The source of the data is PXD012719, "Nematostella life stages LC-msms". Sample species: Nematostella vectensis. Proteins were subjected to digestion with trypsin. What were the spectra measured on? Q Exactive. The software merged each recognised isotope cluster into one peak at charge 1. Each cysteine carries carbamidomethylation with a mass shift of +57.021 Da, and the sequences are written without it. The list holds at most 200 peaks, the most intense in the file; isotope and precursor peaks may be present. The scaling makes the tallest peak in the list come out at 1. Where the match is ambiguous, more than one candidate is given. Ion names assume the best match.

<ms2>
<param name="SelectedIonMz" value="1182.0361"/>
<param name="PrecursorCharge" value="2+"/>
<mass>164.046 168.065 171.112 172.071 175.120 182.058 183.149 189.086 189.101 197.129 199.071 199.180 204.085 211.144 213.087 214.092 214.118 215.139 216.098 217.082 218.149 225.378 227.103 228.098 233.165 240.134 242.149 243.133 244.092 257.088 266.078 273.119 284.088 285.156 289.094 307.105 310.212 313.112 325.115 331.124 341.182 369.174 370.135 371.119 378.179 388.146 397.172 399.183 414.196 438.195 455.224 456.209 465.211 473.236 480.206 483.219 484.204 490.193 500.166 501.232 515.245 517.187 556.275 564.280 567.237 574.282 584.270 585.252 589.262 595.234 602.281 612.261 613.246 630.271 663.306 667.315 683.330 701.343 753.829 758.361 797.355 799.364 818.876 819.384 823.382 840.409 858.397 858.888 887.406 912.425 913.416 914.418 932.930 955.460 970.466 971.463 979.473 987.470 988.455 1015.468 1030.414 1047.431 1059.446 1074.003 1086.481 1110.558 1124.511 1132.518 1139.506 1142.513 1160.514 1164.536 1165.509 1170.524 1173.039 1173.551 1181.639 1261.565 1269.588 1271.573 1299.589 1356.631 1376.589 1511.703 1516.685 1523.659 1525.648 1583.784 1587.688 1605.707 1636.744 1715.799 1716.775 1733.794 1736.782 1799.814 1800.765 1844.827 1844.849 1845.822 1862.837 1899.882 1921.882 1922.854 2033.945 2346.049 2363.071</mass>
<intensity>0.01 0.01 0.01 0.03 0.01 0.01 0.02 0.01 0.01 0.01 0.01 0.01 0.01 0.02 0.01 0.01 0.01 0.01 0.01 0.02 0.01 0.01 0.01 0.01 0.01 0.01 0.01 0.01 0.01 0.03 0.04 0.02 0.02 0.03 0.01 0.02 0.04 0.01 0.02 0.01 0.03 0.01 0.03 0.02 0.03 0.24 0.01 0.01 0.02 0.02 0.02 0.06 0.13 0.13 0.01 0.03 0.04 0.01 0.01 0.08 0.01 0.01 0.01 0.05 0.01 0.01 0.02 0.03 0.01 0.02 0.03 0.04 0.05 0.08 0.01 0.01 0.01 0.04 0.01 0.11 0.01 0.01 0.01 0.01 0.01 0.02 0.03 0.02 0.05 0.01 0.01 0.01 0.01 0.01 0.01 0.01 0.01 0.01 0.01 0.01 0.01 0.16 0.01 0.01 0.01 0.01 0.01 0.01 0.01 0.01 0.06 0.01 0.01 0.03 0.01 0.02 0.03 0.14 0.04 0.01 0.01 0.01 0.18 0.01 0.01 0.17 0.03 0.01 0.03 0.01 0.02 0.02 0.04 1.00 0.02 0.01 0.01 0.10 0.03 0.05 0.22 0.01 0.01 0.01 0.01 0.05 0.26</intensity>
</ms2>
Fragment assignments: 218.149 y2 +AK | 378.179 y3 +C | 465.211 y4 +S | 564.280 y5 +V | 701.343 y6 +H | 758.361 y7 +G | 887.406 y8 +E | 1047.431 y9 +C | 1160.514 y10 +I | 1261.565 y11 +T | 1376.589 y12 +D | 1523.659 y13 +F | 1636.744 y14 +L | 818.876 y14++ | 1733.794 y15 +P | 1862.837 y16 +E | 988.455 y17++ +I | 1074.003 y19++ +NG | 1124.511 y20++ +T | 217.082 b2 +DT | 331.124 b3 +N | 388.146 b4 +G | 501.232 b5 +I | 630.271 b6 +E | 840.409 b8 +PL | 987.470 b9 +F | 1605.707 b14 | 683.330 y6-H2O | 1030.414 y9-NH3 | 1142.513 y10-H2O | 1715.799 y15-H2O | 1716.775 y15-NH3 | 858.397 y15-H2O++ | 858.888 y15-NH3++ | 1844.827 y16-H2O | 199.071 b2-H2O | 313.112 b3-H2O | 370.135 b4-H2O | 371.119 b4-NH3 | 483.219 b5-H2O | 484.204 b5-NH3 | 612.261 b6-H2O | 613.246 b6-NH3 | 823.382 b8-NH3 | 1587.688 b14-H2O | 189.086 a2 | 473.236 a5 | 602.281 a6 | 1173.039 parent-H2O++ | 2363.071 parent | 171.112 int. GI | 172.071 int. NG | 183.149 int. PL-CO | 197.129 int. TI-H2O | 211.144 int. PL | 215.139 int. TI | 216.098 int. TN | 227.103 int. EP | 243.133 int. IE | 273.119 int. TNG | 285.156 int. NGI | 414.196 int. NGIE | 490.193 int. DTIC | 574.282 int. PLFDT | 819.384 y14++ 13C | 1845.822 y16-H2O 13C
First choice: DTNGIEPLFDTICEGHVSCAK
Estimated confidence: very high, 99%
PTMs: only the fixed ones
Formula: C99H155N27O36S2
Calculated monoisotopic mass: 2362.0569 Da
Share of listed intensity explained: 80%
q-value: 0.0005
Protein: Myotrophin (NEMVEDRAFT_v1g241764, A7RZH7)
Residues: 65-85
Precursor neutral mass: 2362.058 Da
Residues whose order the peaks leave open: A20-K21